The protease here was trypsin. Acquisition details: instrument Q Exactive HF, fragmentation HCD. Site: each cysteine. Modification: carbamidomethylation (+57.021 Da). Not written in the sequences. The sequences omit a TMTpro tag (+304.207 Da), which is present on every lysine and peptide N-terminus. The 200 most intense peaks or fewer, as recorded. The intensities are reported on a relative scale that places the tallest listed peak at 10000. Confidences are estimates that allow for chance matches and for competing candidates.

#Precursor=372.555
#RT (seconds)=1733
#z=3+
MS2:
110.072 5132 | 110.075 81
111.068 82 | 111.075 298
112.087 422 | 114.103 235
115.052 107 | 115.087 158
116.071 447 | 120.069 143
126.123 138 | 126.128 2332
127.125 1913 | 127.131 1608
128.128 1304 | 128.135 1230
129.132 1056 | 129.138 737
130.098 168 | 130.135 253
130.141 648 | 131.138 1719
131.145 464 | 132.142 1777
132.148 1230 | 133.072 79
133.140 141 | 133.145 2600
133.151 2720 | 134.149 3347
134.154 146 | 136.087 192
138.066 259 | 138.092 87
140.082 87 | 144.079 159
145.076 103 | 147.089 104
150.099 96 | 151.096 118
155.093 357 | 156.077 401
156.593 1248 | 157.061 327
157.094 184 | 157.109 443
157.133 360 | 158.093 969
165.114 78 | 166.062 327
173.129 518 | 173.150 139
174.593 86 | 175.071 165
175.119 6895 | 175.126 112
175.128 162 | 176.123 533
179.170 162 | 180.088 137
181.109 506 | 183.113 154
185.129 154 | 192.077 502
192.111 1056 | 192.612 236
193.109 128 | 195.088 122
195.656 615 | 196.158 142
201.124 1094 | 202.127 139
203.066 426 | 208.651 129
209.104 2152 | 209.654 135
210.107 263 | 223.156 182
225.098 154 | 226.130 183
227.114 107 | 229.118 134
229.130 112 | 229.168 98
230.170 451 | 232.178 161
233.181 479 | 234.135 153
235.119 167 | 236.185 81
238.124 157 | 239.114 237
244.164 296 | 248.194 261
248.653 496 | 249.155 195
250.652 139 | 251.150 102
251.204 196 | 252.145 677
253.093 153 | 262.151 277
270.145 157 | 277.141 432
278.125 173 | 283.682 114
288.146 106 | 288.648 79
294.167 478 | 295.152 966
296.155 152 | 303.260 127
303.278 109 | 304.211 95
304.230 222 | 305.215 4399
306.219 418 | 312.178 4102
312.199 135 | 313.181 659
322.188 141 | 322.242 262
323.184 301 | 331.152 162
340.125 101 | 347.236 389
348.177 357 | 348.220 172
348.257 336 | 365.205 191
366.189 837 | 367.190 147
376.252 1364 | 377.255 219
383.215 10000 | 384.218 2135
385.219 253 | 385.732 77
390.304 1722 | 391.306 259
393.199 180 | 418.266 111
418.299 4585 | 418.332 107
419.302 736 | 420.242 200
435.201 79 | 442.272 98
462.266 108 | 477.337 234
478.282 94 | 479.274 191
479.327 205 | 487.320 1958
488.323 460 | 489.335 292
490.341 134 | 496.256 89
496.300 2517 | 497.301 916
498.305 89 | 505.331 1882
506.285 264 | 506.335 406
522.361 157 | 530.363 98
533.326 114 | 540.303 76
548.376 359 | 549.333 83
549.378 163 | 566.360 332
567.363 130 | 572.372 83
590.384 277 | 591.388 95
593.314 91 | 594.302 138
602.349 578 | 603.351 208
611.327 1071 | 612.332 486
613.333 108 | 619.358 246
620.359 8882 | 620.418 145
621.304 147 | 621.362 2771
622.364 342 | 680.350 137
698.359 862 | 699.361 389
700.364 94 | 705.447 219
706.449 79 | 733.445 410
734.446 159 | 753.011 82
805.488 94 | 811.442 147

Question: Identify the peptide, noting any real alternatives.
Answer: LSDIAHR 0.99

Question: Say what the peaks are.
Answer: 383.215 (y3); 620.359 (b3); 175.119 (y1); 110.072 (immonium H); 418.299 (b1); 305.215 (intact tag); 312.178 (y2); 134.149 (reporter); 621.362 (b3 iso1); 133.151 (reporter); 133.145 (reporter); 496.300 (y4); 126.128 (reporter); 209.104 (AH internal); 384.218 (y3 iso1); 487.320 (b2-H2O); 127.125 (reporter); 505.331 (b2); 132.142 (reporter); 390.304 (a1); 131.138 (reporter); 127.131 (reporter); 128.128 (reporter); 156.593 (y2++); 132.148 (reporter); 128.135 (reporter); 201.124 (DI-CO internal); 611.327 (y5); 129.132 (reporter); 192.111 (y3++); 158.093 (y1-NH3); 295.152 (y2-NH3); 497.301 (y4 iso1); 698.359 (y6); 366.189 (y3-NH3); 129.138 (reporter); 419.302 (b1 iso1); 313.181 (y2 iso1); 130.141 (reporter); 602.349 (b3-H2O); 176.123 (y1 iso1); 181.109 (AH-CO internal); 248.653 (y4++); 612.332 (y5 iso1); 294.167 (y2-H2O); 131.145 (reporter); 488.323 (b2-H2O iso1); 157.109 (y1-H2O); 203.066 (SD internal); 112.087 (immonium R-NH3); 306.219 (intact tag iso1); 733.445 (b4); 506.335 (b2 iso1); 699.361 (y6 iso1); 157.133 (IA-CO internal); 622.364 (b3 iso2); 111.075 (immonium H iso1); 210.107 (AH internal iso1); 391.306 (a1 iso1); 130.135 (reporter); 385.219 (y3 iso2); 192.612 (y3++ iso1); 477.337 (a2); 705.447 (a4); 603.351 (b3-H2O iso1); 249.155 (y4++ iso1); 365.205 (y3-H2O); 479.274 (y4-NH3); 157.094 (y2++ iso1); 175.071 (SD-CO internal); 734.446 (b4 iso1); 185.129 (IA internal); 296.155 (y2-NH3 iso1); 367.190 (y3-NH3 iso1); 134.154 (reporter); 322.188 (IAH internal); 133.140 (reporter); 202.127 (DI-CO internal iso1); 594.302 (y5-NH3); 126.123 (reporter); 680.350 (y6-H2O); 229.118 (DI internal); 462.266 (b6-H2O++); 613.333 (y5 iso2); 700.364 (y6 iso2); 593.314 (y5-H2O); 498.305 (y4 iso2); 706.449 (a4 iso1)